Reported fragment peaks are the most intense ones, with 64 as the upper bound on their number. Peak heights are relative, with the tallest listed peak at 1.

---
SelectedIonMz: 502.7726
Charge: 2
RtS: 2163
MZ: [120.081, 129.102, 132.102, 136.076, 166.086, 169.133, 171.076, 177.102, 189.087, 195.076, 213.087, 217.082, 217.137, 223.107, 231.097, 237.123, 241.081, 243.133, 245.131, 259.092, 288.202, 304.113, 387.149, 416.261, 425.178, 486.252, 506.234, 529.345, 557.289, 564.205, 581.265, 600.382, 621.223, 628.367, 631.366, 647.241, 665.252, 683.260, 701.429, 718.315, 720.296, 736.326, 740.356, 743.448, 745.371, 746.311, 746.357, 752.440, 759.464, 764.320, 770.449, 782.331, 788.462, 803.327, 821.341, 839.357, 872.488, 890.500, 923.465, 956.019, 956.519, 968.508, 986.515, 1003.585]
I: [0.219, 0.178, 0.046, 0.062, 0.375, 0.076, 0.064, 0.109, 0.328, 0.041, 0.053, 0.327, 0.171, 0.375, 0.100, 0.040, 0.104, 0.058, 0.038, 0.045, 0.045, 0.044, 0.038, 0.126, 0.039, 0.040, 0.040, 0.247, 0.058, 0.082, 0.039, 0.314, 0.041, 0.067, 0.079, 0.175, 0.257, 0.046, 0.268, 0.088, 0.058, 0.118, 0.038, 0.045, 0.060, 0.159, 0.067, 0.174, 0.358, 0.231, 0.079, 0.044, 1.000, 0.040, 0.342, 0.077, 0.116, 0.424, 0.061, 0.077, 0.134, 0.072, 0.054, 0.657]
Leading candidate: SESTALQRL [99%]
PTMs: none
Error: +0.8 ppm
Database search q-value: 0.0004
From protein: Mediator of RNA polymerase II transcription subunit 13-like (MED13L, Q71F56)
Location: 664-672
Taxon: Homo sapiens
Neutral mass: 1003.531 Da
Peak assignments:
* 788.462 = y7
* 189.087 = a2
* 217.082 = b2
* 600.382 = y5
* 701.429 = y6
* 529.345 = y4
* 416.261 = y3
* 770.449 = y7-H2O
* 132.102 = y1
* 288.202 = y2
* 304.113 = b3
* 387.149 = b4-H2O

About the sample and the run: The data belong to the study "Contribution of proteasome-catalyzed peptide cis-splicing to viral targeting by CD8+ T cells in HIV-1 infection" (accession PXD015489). The specimen is from Homo sapiens. The samples were not digested with a protease. MS instrument: Orbitrap Fusion Lumos.